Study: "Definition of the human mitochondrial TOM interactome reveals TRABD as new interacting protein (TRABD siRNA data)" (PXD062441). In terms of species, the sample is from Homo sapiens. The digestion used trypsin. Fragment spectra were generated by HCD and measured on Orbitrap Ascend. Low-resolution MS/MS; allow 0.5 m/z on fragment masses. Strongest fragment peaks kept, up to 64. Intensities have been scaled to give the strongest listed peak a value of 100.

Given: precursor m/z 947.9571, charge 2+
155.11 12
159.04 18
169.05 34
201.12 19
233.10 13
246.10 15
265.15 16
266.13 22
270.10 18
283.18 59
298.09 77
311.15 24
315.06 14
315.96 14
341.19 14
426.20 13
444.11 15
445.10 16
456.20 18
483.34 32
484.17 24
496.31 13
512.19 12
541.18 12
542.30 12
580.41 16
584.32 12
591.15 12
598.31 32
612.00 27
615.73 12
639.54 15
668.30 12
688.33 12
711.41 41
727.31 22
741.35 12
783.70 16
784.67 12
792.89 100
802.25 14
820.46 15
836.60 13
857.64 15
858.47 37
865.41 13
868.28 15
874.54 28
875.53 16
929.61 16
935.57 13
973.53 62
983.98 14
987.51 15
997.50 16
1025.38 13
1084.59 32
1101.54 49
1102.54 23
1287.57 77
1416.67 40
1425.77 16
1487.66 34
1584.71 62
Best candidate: FYPAEWQDFLDSLQK[+8.0142], probability 0.99
Mods: a heavy SILAC label on K15; Formula: C84[13C]6H123N17[15N]2O26; Mass error: -1.7 ppm; Share of listed intensity explained: 51%; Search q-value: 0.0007; Protein: Nucleolar protein 16 (NOP16, Q9Y3C1); Location: 158-172; Protein's organism: Homo sapiens
Explained peaks: y1 = 155.11, y4 = 483.34, y5 = 598.31, y6 = 711.41, y7 = 858.47, y8 = 973.53, y9 = 1101.54, y10 = 1287.57, y11 = 1416.67, y12 = 1487.66, y13 = 1584.71, y13++ = 792.89, y14++ = 874.54, b2 = 311.15, y2-H2O = 265.15, y2-NH3 = 266.13, y14-H2O++ = 865.41, y2 or a2 = 283.18, imm W = 159.04, y9 M+1 = 1102.54